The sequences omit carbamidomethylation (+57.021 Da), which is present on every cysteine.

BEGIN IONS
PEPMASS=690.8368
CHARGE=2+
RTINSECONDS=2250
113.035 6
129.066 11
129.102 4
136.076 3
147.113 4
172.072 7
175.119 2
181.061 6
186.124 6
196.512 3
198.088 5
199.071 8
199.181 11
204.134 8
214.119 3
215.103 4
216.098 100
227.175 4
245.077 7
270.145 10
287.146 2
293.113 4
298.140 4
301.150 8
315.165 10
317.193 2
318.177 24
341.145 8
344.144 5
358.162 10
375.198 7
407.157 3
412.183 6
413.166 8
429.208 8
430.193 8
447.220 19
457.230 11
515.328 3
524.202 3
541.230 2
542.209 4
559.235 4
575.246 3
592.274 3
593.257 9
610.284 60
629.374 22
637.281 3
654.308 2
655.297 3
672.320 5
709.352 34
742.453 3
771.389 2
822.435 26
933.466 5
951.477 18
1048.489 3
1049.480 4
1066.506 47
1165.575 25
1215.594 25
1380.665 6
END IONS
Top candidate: TNVDELVYENGK [0.99]
Monoisotopic mass: 1379.6569 Da
Error: +1.6 ppm
Intensity explained: 81%
Backbone bonds with an ion: 10 of 11
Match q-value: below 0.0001
Neutral mass: 1379.659 Da
Specificity: one end was not made by the enzyme
Stretches of unproven order: T1-N2
Annotation:
y1: 147.113
y2: 204.134
y3: 318.177
y4: 447.220
y5: 610.284
y6: 709.352
y7: 822.435
y8: 951.477
y9: 1066.506
y10: 1165.575
b2: 216.098
b3: 315.165
b4: 430.193
b5: 559.235
b6: 672.320
b7: 771.389
y1-H2O: 129.102
y2-H2O: 186.124
y3-NH3: 301.150
y4-H2O: 429.208
y5-H2O: 592.274
y5-NH3: 593.257
y8-H2O: 933.466
y9-H2O: 1048.489
y9-NH3: 1049.480
b2-H2O: 198.088
b2-NH3: 199.071
b3-NH3: 298.140
b4-H2O: 412.183
b4-NH3: 413.166
b5-H2O: 541.230
b5-NH3: 542.209
b6-H2O: 654.308
b6-NH3: 655.297
precursor: 1380.665
int(NG): 172.072
int(NV): 214.119
int(VD): 215.103
int(DE): 245.077
int(YE): 293.113
int(VDE): 344.144
int(DEL): 358.162
int(YEN): 407.157
int(VDEL): 457.230
imm. Y: 136.076

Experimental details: The sample originates from Sordaria macrospora. Experimental condition: strain: R19027 (wild type); genotype: wild type; genome: PRJNA391581; material: mycelium; time: 7 days; medium: BMM liquid medium; method: trypsin digestion, pH 8. Protein cleavage by trypsin.